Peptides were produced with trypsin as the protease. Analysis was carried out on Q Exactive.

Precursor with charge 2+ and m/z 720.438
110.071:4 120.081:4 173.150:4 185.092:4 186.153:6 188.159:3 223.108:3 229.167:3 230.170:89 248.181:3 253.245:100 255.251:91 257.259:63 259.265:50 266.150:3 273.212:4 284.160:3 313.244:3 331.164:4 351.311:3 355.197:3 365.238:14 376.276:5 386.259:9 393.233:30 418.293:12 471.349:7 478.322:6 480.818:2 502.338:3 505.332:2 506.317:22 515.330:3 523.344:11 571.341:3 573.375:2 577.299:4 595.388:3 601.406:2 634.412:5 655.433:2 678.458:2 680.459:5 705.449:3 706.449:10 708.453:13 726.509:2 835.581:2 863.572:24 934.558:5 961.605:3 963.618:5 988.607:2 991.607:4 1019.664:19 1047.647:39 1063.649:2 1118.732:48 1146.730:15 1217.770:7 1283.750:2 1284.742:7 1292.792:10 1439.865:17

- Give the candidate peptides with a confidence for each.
  (tmt)-YLK(tmt)PSVAGF, high, 99%

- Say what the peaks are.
  immonium F 120.081; y2 223.108; tag ion 230.170; internal PSV-H2O 266.150; internal PSV 284.160; internal PSVA 355.197; a1 365.238; b1 393.233; a2 478.322; b4^2 480.818; b2 506.317; b5-H2O^2 515.330; y6 577.299; internal LK(tmt)PS 655.433; a3 835.581; b3 863.572; y7 934.558; a6 1118.732; b6 1146.730; b7 1217.770; prec 1439.865

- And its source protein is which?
  Phosphoglycerate kinase (KIW84_073059, A0A9D4VPV1, Pisum sativum), residues 280 to 288 (not unique: other genes encoding it, 6).

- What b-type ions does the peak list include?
  b1, b2, b3, b4, b6 and b7.

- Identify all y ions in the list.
  y2, y6 and y7.

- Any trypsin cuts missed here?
  No site was missed.